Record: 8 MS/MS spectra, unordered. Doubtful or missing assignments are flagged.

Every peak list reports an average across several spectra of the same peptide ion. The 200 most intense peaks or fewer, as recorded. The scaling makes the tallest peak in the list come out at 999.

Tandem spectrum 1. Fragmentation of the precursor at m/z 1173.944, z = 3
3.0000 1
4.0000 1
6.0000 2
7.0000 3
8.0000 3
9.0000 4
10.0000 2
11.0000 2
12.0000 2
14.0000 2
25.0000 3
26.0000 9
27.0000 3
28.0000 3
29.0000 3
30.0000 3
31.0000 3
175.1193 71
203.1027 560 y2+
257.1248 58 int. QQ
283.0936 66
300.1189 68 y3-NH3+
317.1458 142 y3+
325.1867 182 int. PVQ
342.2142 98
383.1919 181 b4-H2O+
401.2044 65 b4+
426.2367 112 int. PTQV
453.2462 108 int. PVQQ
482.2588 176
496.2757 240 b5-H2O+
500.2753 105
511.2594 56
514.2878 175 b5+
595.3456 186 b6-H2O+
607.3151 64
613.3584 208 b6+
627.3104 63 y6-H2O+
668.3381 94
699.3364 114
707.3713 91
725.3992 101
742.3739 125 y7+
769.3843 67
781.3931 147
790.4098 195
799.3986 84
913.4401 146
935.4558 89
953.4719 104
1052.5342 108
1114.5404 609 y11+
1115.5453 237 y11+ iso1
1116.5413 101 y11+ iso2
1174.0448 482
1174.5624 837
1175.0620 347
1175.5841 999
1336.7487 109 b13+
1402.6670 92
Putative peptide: ADLTLVPVQQTAVPVQASGGATTTVPSTSPTQVNPS
Reliability: low, 60%

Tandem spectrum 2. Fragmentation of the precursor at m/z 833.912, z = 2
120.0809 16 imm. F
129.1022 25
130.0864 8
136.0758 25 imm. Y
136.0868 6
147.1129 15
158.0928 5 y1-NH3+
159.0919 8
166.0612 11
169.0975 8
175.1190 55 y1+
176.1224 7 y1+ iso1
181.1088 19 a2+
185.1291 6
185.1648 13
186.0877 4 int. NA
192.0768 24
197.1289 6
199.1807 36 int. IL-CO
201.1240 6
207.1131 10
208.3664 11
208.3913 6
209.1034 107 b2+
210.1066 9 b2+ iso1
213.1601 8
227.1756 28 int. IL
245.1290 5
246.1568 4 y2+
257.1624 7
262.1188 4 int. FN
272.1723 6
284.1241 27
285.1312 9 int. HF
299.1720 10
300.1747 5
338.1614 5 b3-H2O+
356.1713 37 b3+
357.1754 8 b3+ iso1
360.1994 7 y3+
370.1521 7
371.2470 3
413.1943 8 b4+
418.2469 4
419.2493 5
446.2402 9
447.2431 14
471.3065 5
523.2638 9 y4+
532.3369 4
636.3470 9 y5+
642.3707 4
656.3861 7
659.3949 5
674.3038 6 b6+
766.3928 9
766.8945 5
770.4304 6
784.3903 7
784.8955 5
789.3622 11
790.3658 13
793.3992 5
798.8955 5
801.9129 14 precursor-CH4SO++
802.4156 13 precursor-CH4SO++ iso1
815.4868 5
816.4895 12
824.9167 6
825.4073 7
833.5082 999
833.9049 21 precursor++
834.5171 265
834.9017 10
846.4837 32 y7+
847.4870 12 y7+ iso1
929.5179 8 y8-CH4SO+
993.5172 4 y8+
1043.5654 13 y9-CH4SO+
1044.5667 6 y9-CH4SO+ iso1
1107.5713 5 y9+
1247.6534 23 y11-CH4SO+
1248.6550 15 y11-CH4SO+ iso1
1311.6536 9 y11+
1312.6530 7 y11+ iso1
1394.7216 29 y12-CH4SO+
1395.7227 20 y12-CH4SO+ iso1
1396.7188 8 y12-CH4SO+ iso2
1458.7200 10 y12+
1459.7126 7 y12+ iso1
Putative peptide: AHFGFNM(ox)PILYNAR
Reliability: very high, 99%
Calculated monoisotopic mass: 1665.8086 Da; Share of listed intensity explained: 29%

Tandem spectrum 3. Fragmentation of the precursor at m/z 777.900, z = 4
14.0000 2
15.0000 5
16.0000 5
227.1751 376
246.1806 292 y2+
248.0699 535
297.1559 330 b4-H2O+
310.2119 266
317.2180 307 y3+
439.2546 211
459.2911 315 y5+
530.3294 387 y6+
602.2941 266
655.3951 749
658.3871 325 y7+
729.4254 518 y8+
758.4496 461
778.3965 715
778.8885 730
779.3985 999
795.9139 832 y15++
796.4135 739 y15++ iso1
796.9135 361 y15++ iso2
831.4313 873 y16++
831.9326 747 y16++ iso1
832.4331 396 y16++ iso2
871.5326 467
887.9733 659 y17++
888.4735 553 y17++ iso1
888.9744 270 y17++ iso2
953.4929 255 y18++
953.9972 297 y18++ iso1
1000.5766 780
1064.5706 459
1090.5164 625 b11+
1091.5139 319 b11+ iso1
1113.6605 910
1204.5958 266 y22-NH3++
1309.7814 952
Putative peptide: AGVSVAQAQYDLMLAGYRNEEIAQAAAAVK
Reliability: high, 90%
Calculated monoisotopic mass: 3107.5710 Da; Share of listed intensity explained: 52%

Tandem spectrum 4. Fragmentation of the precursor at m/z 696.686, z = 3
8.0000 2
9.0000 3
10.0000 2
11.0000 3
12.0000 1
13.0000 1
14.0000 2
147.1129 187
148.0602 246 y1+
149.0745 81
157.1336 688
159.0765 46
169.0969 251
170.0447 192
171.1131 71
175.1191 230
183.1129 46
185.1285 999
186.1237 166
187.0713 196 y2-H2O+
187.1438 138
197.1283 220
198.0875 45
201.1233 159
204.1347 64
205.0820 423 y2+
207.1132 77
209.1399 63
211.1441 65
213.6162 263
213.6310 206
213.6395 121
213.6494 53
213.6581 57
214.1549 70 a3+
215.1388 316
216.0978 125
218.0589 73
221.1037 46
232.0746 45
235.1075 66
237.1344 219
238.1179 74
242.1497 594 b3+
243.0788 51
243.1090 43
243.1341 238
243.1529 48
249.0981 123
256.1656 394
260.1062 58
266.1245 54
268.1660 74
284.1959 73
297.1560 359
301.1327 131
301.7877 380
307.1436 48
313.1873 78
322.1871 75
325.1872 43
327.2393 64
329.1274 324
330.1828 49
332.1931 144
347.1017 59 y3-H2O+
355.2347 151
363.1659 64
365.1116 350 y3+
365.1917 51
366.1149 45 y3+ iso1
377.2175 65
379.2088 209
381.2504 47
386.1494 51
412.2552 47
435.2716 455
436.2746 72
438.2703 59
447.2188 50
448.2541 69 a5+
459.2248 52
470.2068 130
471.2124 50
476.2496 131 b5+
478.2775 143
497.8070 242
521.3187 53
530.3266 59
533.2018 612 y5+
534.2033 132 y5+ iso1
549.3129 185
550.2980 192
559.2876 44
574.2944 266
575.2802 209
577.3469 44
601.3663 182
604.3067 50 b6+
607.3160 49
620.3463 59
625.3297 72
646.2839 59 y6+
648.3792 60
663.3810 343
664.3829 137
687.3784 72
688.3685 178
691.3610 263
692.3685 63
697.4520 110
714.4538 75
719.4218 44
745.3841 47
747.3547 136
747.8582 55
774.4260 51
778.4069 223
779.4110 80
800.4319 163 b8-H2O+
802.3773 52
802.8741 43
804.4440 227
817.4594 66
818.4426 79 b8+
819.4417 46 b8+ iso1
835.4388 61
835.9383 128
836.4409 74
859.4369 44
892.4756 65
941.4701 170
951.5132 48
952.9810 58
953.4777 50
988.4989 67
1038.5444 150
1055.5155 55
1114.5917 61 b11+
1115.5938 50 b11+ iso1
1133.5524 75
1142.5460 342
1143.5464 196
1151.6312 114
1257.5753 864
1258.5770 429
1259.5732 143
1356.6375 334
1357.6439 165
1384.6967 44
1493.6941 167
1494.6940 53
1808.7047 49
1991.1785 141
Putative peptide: AGLYAQTLPAQLSQLPAC(cam)GE
Reliability: high, 90%
Calculated monoisotopic mass: 2087.0357 Da; Share of listed intensity explained: 16%

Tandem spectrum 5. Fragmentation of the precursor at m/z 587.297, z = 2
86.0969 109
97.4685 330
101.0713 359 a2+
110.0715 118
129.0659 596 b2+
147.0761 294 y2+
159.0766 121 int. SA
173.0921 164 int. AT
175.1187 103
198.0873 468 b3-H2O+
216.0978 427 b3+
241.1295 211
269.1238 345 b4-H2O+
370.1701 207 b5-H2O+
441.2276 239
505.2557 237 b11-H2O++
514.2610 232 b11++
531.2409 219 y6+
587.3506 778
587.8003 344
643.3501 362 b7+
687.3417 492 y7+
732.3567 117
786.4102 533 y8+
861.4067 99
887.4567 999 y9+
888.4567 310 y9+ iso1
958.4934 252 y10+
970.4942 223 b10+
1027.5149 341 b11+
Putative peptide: AGSATVRPTEGAG
Reliability: very high, 99%
Calculated monoisotopic mass: 1172.5786 Da; Share of listed intensity explained: 75%

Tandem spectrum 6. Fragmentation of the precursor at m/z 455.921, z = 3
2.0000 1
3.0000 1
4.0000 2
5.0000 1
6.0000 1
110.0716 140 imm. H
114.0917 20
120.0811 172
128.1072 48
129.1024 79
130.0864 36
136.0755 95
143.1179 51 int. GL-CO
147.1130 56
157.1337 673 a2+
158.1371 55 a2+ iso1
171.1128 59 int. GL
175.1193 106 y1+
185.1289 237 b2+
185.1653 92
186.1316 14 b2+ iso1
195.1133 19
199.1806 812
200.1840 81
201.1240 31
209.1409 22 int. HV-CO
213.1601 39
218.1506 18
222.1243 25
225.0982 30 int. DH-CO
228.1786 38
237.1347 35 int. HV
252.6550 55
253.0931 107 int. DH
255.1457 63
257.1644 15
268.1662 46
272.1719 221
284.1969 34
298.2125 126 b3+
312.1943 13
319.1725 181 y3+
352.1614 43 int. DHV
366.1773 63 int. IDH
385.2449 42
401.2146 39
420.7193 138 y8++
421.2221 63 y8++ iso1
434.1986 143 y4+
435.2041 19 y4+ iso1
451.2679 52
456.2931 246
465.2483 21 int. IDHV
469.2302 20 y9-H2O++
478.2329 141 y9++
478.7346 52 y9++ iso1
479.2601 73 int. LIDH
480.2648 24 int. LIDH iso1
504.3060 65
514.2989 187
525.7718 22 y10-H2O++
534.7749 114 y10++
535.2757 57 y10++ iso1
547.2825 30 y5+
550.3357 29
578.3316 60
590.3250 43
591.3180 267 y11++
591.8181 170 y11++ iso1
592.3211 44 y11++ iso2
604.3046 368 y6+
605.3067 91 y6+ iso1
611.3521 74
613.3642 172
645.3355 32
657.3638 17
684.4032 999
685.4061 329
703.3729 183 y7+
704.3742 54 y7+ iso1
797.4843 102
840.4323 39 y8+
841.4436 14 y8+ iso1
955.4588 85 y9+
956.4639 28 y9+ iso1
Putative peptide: AILIDHVGLN(deam)GSR
Reliability: very high, 99%
Calculated monoisotopic mass: 1364.7412 Da; Share of listed intensity explained: 48%

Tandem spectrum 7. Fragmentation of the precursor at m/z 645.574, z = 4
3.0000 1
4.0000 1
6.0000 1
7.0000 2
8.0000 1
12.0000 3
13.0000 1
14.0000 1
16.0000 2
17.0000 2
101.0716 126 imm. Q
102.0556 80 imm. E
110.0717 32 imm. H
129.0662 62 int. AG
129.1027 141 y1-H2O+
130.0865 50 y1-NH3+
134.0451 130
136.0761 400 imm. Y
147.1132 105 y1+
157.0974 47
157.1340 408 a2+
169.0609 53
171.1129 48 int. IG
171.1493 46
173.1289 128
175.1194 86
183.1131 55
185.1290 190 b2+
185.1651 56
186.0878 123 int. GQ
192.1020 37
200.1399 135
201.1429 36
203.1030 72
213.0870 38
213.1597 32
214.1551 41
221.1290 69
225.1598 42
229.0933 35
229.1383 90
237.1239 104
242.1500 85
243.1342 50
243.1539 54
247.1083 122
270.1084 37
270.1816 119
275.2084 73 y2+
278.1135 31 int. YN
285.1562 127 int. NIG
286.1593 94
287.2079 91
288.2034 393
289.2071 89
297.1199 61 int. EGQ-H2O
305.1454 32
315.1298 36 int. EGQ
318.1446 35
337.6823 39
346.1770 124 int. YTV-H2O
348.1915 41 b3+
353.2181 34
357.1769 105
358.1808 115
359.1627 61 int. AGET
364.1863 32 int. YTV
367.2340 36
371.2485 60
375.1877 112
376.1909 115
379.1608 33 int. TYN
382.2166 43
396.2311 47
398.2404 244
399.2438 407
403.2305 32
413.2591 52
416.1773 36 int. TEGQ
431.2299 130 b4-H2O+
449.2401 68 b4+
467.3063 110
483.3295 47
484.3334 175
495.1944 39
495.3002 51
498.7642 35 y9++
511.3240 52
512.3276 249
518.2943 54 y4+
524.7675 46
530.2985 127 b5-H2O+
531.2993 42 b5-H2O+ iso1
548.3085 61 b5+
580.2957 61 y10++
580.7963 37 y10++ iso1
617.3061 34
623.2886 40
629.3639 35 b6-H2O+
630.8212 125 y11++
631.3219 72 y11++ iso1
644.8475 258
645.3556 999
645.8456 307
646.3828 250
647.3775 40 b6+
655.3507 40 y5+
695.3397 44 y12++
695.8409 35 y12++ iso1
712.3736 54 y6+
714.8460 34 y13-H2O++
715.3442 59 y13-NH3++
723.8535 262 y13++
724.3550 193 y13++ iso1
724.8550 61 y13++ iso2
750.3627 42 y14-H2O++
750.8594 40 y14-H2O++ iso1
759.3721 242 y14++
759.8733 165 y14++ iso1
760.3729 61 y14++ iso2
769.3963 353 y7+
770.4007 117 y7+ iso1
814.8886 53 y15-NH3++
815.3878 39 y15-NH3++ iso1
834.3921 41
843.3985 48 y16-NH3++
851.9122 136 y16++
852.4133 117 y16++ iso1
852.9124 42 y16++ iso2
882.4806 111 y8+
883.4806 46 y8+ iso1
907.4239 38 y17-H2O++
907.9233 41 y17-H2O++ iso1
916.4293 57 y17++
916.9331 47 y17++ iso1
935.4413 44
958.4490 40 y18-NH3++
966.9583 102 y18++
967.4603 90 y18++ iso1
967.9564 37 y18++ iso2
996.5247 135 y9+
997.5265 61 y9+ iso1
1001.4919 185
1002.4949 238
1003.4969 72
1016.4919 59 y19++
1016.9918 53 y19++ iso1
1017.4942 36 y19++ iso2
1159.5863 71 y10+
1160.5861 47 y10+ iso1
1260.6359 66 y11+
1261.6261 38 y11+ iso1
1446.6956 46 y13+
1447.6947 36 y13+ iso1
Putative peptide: ALYTVVTEGQAGETYNIGGHNEKK
Reliability: very high, 99%
Calculated monoisotopic mass: 2578.2663 Da; Share of listed intensity explained: 48%

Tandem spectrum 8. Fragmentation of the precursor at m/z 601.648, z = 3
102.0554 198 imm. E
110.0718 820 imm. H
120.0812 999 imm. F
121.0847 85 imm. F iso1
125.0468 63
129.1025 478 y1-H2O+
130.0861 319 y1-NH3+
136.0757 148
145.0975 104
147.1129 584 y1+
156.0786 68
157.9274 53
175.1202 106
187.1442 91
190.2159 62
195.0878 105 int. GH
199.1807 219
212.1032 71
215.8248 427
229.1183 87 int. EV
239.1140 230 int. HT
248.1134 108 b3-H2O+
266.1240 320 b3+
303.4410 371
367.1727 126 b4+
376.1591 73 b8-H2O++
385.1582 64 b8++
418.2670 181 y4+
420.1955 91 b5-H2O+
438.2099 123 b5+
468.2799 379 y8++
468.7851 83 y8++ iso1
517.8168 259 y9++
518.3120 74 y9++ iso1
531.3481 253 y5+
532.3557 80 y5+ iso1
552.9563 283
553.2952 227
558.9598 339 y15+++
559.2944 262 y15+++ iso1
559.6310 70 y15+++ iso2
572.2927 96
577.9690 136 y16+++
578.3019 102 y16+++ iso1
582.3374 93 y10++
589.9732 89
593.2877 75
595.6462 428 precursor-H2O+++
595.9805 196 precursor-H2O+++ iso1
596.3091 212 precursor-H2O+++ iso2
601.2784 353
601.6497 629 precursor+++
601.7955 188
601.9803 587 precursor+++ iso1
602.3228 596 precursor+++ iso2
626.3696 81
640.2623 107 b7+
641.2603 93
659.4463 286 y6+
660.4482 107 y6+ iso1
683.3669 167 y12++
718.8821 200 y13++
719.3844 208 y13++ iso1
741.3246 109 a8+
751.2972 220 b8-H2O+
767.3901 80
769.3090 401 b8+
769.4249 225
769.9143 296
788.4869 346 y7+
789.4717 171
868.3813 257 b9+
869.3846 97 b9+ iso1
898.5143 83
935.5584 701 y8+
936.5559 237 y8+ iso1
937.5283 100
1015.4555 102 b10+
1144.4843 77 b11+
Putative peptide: AGHTASDEVFEKLTGIK
Reliability: very high, 99%
Calculated monoisotopic mass: 1801.9210 Da; Share of listed intensity explained: 76%

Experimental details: The sample was sourced from Escherichia coli. Which fragmentation method? HCD.